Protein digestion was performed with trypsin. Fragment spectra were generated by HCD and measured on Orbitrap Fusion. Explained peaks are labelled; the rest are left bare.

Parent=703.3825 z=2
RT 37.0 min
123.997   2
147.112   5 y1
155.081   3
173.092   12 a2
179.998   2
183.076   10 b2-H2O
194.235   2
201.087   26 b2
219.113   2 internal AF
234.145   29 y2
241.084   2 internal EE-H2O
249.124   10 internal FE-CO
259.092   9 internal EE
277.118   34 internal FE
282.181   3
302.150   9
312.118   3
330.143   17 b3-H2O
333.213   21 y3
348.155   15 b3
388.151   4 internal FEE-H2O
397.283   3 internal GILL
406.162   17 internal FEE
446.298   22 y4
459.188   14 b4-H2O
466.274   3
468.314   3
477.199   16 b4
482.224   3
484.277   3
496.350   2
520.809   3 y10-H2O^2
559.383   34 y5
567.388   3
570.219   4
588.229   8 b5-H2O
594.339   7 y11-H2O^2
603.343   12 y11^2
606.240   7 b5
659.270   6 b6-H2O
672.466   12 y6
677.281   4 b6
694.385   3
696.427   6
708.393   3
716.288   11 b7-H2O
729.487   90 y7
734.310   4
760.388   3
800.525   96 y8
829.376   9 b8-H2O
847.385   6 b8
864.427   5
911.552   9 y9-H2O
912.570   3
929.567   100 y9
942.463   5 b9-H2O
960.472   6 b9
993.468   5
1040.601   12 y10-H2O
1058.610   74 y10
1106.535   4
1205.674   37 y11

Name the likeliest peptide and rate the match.
EAFEEAGILLVSK
P(correct): 99%